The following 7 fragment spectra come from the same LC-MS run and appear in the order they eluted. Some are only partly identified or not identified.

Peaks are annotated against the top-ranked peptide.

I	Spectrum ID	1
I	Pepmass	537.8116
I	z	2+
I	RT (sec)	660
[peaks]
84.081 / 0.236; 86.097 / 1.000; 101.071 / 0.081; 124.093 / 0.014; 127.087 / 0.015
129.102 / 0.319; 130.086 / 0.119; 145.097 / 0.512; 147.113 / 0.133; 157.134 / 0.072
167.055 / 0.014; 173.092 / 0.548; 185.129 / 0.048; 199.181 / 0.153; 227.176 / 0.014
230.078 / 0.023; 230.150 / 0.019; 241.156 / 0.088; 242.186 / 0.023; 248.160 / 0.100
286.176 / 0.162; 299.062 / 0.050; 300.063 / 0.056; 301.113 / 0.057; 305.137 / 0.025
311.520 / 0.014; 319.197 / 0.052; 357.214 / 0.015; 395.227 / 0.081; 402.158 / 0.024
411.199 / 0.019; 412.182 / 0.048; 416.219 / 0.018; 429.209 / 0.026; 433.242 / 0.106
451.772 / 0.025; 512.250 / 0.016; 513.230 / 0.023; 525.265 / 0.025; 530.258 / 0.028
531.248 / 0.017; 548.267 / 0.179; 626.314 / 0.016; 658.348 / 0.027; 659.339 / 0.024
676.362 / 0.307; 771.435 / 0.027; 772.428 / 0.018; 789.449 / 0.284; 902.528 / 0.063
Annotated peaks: 147.113 [y1+ +K]; 248.160 [y2+ +T]; 319.197 [y3+ +A]; 433.242 [y4+ +N]; 548.267 [y5+ +D]; 676.362 [y6+ +K]; 789.449 [y7+ +I]; 395.227 [y7++]; 902.528 [y8+ +I]; 451.772 [y8++]; 173.092 [b2+ +TA]; 286.176 [b3+ +I]; 129.102 [y1-H2O+]; 130.086 [y1-NH3+]; 230.150 [y2-H2O+]; 416.219 [y4-NH3+]; 530.258 [y5-H2O+]; 531.248 [y5-NH3+]; 658.348 [y6-H2O+]; 659.339 [y6-NH3+]; 771.435 [y7-H2O+]; 772.428 [y7-NH3+]; 145.097 [a2+]; 157.134 [int AI-CO]; 185.129 [int AI]; 199.181 [int II-CO]; 227.176 [int II]; 230.078 [int DN]; 242.186 [int IK]; 301.113 [int DNA]; 357.214 [int IKD]; 429.209 [int KDNA]; 84.081 [Imm-K-NH3]; 86.097 [Imm-L/I]
Best candidate: TAIIKDNATK
Estimated probability: 99%
Other possibilities: none in contention
Chemical formula: C46H83N13O16
Calculated monoisotopic mass: 1073.6081 Da
Explained intensity: 90%
Cleavages seen: 8 of 9
Protein match: Small ribosomal subunit protein uS15 (rpsO, N0BCP3)
Location: 13-22

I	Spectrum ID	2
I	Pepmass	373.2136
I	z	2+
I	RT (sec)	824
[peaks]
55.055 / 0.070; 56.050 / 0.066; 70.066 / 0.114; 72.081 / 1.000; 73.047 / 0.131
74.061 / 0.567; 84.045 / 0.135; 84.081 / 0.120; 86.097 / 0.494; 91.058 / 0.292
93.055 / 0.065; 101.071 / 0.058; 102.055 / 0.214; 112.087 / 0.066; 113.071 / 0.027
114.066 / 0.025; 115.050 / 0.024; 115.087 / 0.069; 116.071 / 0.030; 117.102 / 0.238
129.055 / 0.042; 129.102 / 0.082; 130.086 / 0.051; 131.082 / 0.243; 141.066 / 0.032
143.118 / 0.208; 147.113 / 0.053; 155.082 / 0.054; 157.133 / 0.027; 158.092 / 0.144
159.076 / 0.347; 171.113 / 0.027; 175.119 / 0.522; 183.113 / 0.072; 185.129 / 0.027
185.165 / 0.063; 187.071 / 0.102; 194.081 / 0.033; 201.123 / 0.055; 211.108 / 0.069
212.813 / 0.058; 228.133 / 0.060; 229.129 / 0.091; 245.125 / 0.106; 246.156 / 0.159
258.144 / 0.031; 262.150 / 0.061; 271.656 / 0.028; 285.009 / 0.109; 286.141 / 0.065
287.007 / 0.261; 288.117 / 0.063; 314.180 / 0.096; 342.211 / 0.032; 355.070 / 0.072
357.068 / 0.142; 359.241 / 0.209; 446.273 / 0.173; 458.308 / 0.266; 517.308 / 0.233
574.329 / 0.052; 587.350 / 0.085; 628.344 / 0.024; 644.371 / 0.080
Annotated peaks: 175.119 [y1+ +R]; 246.156 [y2+ +A]; 359.241 [y3+ +I]; 458.308 [y4+ +V]; 587.350 [y5+ +E]; 644.371 [y6+ +G]; 159.076 [b2+ +TG]; 288.117 [b3+ +E]; 158.092 [y1-NH3+]; 229.129 [y2-NH3+]; 342.211 [y3-NH3+]; 314.180 [y6-NH3++]; 141.066 [b2-H2O+]; 74.061 [a1+]; 131.082 [a2+]; 157.133 [int IA-CO]; 185.129 [int IA]; 187.071 [int GE]; 286.141 [int GEV]; 72.081 [Imm-V]; 84.045 [Imm-E-H2O]; 86.097 [Imm-L/I]; 102.055 [Imm-E]; 112.087 [Imm-R-NH3]
Best candidate: TGEVIAR
Estimated probability: 99%
Other possibilities: none in contention
Chemical formula: C31H56N10O11
Calculated monoisotopic mass: 744.4130 Da
Explained intensity: 59%
Cleavages seen: 6 of 6

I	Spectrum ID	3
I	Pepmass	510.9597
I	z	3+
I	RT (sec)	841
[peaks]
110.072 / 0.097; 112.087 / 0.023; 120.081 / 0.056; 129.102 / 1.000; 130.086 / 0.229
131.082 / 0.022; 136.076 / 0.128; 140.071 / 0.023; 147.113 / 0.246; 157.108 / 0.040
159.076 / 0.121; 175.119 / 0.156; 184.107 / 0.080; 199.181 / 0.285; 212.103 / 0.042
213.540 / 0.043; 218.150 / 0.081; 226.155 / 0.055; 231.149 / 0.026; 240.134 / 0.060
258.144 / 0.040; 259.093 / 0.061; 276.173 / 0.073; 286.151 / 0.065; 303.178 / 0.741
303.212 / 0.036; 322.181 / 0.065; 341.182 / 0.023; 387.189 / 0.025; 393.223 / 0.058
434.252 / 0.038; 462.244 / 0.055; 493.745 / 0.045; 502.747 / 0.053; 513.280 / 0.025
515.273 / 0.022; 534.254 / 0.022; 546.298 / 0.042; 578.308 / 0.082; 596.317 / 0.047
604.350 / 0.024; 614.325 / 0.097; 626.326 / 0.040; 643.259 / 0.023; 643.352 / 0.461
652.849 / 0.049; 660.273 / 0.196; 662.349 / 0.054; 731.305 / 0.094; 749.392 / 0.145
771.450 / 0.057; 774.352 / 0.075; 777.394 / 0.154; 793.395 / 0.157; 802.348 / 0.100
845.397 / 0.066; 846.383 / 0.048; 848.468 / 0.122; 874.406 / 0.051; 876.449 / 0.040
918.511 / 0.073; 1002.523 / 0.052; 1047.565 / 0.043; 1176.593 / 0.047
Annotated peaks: 175.119 [y1+ +R]; 546.298 [y4+ +KNE]; 643.352 [y5+ +P]; 322.181 [y5++]; 771.450 [y6+ +K]; 918.511 [y7+ +F]; 1047.565 [y8+ +E]; 1176.593 [y9+ +E]; 652.849 [y10++ +K]; 157.108 [y1-H2O+]; 286.151 [y2-H2O+]; 626.326 [y5-NH3+]; 515.273 [y8-H2O++]; 199.181 [a2+]; 387.189 [int KEE]; 534.254 [int KEEF]; 112.087 [Imm-R-NH3]; 120.081 [Imm-F]
Best candidate: LIKEEFKPKNER
Estimated probability: 99%
Other possibilities: none in contention
Chemical formula: C69H115N19O20
Calculated monoisotopic mass: 1529.8566 Da
Explained intensity: 23%
Cleavages seen: 8 of 11
Protein match: Methylmalonyl-CoA mutase (HYPDE_36393, N0BFS3)
Location: 305-316

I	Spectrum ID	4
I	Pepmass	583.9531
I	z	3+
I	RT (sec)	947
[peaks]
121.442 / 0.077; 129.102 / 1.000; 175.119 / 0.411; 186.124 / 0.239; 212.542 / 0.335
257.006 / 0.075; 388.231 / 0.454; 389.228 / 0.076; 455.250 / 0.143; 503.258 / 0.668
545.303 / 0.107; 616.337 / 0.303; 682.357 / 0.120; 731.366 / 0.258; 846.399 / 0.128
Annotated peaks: 175.119 [y1+ +R]; 388.231 [y4+ +AAA]; 503.258 [y5+ +D]; 616.337 [y6+ +L]; 731.366 [y7+ +D]; 846.399 [y8+ +D]; 186.124 [b2+ +GK]
Best candidate: GKLKDM[+15.9949]NTDDLDAAAR
Estimated probability: 45%
Other possibilities: GKLKDM[+15.9949]NTDDIDAAAR, probability 45%

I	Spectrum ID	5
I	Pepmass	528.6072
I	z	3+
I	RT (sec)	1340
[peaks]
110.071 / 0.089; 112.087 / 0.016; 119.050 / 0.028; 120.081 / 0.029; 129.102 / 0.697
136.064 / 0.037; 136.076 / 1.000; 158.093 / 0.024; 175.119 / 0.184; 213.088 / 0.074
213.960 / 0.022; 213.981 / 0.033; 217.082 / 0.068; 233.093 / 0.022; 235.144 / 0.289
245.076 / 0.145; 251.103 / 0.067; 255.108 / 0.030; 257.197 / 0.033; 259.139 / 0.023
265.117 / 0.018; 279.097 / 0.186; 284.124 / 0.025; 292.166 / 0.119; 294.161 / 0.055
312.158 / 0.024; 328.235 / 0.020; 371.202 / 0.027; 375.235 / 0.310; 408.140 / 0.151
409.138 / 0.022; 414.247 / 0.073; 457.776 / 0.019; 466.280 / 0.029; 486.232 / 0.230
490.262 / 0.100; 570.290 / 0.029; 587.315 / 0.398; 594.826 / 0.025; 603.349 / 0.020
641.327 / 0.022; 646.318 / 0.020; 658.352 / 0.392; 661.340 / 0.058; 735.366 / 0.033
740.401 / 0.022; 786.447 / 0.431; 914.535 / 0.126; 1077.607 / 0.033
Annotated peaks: 175.119 [y1+ +R]; 375.235 [y3+ +VT]; 490.262 [y4+ +D]; 587.315 [y5+ +P]; 294.161 [y5++]; 658.352 [y6+ +A]; 786.447 [y7+ +K]; 914.535 [y8+ +K]; 457.776 [y8++]; 1077.607 [y9+ +Y]; 661.340 [y11++ +DE]; 158.093 [y1-NH3+]; 259.139 [y2-NH3+]; 570.290 [y5-NH3+]; 641.327 [y6-NH3+]; 594.826 [y10-H2O++]; 646.318 [b11-NH3++]; 235.144 [a2+]; 213.088 [int PD]; 217.082 [int DE-CO]; 245.076 [int DE]; 251.103 [int YD-CO]; 257.197 [int KK]; 279.097 [int YD]; 284.124 [int APD]; 292.166 [int YK]; 312.158 [int PDV]; 328.235 [int KKA]; 408.140 [int YDE]; 112.087 [Imm-R-NH3]; 136.076 [Imm-Y]
Best candidate: VYDEYKKAPDVTR
Estimated probability: 99%
Other possibilities: none in contention
Chemical formula: C71H110N18O23
Calculated monoisotopic mass: 1582.7991 Da
Explained intensity: 75%
Cleavages seen: 9 of 12

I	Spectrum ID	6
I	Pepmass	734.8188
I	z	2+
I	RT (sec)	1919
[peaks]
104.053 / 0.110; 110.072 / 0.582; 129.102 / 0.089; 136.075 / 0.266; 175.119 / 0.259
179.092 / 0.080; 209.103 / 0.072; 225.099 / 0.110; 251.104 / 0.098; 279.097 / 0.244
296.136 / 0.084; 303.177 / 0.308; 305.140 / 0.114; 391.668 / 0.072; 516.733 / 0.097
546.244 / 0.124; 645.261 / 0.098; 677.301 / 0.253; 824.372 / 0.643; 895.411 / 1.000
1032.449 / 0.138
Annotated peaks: 175.119 [y1+ +R]; 303.177 [y2+ +Q]; 677.301 [y5+ +MNE]; 824.372 [y6+ +F]; 895.411 [y7+ +A]; 516.733 [y8++ +H]; 279.097 [b2+ +YD]; 645.261 [b6+]; 251.104 [a2+]; 209.103 [int HA]; 225.099 [int SH]; 296.136 [int ASH]; 104.053 [Imm-M]; 110.072 [Imm-H]; 136.075 [Imm-Y]
Best candidate: YDASHAFMNEQR
Estimated probability: 99%
Other possibilities: none in contention
Chemical formula: C62H89N19O21S
Calculated monoisotopic mass: 1467.6201 Da
Explained intensity: 87%
Cleavages seen: 7 of 11

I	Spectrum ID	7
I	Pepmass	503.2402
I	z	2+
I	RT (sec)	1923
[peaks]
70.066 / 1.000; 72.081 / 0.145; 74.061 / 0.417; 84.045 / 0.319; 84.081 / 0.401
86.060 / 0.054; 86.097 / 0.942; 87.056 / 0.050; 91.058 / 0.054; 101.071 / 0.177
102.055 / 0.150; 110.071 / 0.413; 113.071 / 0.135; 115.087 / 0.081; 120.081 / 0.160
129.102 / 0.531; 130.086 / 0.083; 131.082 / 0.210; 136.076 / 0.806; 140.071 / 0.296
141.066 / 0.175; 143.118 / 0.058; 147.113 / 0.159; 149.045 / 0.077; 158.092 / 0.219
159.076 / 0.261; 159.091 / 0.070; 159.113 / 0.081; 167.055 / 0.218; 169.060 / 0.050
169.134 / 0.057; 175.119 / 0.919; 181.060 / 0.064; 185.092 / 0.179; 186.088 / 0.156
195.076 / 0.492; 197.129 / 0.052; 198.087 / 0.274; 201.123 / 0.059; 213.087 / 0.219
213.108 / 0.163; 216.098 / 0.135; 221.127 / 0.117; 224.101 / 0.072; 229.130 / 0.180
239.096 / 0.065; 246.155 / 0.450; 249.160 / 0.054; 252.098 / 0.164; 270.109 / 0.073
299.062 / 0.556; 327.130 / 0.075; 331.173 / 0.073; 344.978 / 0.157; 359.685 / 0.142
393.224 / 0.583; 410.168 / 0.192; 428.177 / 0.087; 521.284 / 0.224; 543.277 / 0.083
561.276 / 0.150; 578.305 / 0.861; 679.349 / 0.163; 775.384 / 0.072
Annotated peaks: 175.119 [y1+ +R]; 246.155 [y2+ +A]; 393.224 [y3+ +F]; 521.284 [y4+ +Q]; 578.305 [y5+ +G]; 679.349 [y6+ +T]; 213.087 [b2+ +[-17.0265]-QT]; 270.109 [b3+ +G]; 327.130 [b4+ +G]; 428.177 [b5+ +T]; 158.092 [y1-NH3+]; 229.130 [y2-NH3+]; 561.276 [y5-NH3+]; 331.173 [y6-H2O++]; 359.685 [y7-H2O++]; 775.384 [y8-H2O+]; 195.076 [b2-H2O+]; 252.098 [b3-H2O+]; 410.168 [b5-H2O+]; 84.045 [a1+]; 185.092 [a2+]; 198.087 [int TGG-H2O]; 216.098 [int TGG]; 74.061 [Imm-T]; 101.071 [Imm-Q]; 120.081 [Imm-F]
Best candidate: [-17.0265]-QTGGTGQFAR
Estimated probability: 99%
Other possibilities: none in contention
Chemical formula: C42H64N14O15
Calculated monoisotopic mass: 1004.4676 Da
Explained intensity: 46%
Cleavages seen: 8 of 9

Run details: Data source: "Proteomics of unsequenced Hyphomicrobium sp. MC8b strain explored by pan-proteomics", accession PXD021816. The sample under study is from Hyphomicrobium sp. MC8b. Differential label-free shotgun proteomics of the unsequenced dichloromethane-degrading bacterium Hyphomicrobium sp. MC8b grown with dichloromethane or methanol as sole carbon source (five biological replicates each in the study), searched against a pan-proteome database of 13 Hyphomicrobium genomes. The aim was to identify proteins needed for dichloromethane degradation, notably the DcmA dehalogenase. Cell pellets lysed in LDS buffer with bead beating; short SDS-PAGE, single gel band in-gel trypsin digestion; nanoLC C18 90-min gradient on Q Exactive HF, Top20 data-dependent HCD, label-free quantification. The proteins underwent trypsin digestion. Acquisition instrument: Q Exactive HF.